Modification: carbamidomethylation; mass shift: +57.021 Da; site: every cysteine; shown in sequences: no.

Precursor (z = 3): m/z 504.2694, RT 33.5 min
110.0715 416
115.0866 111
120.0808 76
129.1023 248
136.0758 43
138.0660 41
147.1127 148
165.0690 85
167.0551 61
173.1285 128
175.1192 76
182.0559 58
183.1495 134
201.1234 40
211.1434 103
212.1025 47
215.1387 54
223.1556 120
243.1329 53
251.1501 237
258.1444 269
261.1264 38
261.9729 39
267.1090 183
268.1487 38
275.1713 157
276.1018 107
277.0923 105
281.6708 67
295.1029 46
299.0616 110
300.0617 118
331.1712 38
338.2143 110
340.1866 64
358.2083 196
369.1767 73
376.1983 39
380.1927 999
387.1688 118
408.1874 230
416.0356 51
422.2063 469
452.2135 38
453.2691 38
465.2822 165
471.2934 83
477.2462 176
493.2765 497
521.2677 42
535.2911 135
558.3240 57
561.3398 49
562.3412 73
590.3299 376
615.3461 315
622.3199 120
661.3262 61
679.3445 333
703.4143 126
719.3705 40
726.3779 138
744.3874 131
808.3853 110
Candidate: IEHLPLEGSIM[+15.9949]QK
Confidence: very high
Modified residues: oxidation on M11 | Molecular formula: C66H111N17O21S | Calculated monoisotopic mass: 1509.7861 Da | Share of listed intensity explained: 76% | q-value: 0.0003 | Observed mass: 1509.786 Da | Order not fixed by the main ion series: I1-E2
Marked peaks:
110.0715 416 immonium H
115.0866 111 unknown
120.0808 76 unknown
129.1023 248 y1-H2O
136.0758 43 unknown
138.0660 41 unknown
147.1127 148 y1
165.0690 85 unknown
167.0551 61 unknown
173.1285 128 internal SI-CO
175.1192 76 unknown
182.0559 58 unknown
183.1495 134 internal LP-CO
201.1234 40 internal SI
211.1434 103 internal LP
212.1025 47 unknown
215.1387 54 a2
223.1556 120 internal HL-CO
243.1329 53 b2
251.1501 237 internal HL
258.1444 269 y2-NH3
261.1264 38 internal IM[+15.9949]
261.9729 39 unknown
267.1090 183 internal EH
268.1487 38 y4++
275.1713 157 y2
276.1018 107 internal M[+15.9949]Q
277.0923 105 unknown
281.6708 67 unknown
295.1029 46 unknown
299.0616 110 unknown
300.0617 118 unknown
331.1712 38 y6-H2O++
338.2143 110 unknown
340.1866 64 internal PLE
358.2083 196 y3-CH4SO
369.1767 73 unknown
376.1983 39 unknown
380.1927 999 b3
387.1688 118 unknown
408.1874 230 unknown
416.0356 51 unknown
422.2063 469 y3
452.2135 38 unknown
453.2691 38 internal LPLE
465.2822 165 a4
471.2934 83 y4-CH4SO
477.2462 176 internal EHLP
493.2765 497 b4
521.2677 42 unknown
535.2911 135 y4
558.3240 57 y5-CH4SO
561.3398 49 unknown
562.3412 73 unknown
590.3299 376 b5
615.3461 315 y6-CH4SO
622.3199 120 y5
661.3262 61 unknown
679.3445 333 y6
703.4143 126 b6
719.3705 40 unknown
726.3779 138 unknown
744.3874 131 y7-CH4SO
808.3853 110 y7

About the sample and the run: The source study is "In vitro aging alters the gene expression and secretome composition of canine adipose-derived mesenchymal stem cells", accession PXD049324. The specimen is from Canis lupus familiaris. The study asks how in vitro aging (serial passaging) of canine adipose-derived mesenchymal stem cells changes their gene expression and secretome. Conditioned serum-free medium was collected from cells of six donors at passages 3 and 6 and analysed by LC-MS/MS proteomics. Sample conditions: strain: adipose-derived mesenchymal stem cells; material: secretome (conditioned culture medium); health: healthy donor; medium: serum-free DMEM low glucose, 48 h; extract: TCA/deoxycholate protein precipitation, trypsin digest. The enzyme used for digestion was trypsin. Tandem mass spectra were obtained on Q Exactive Plus.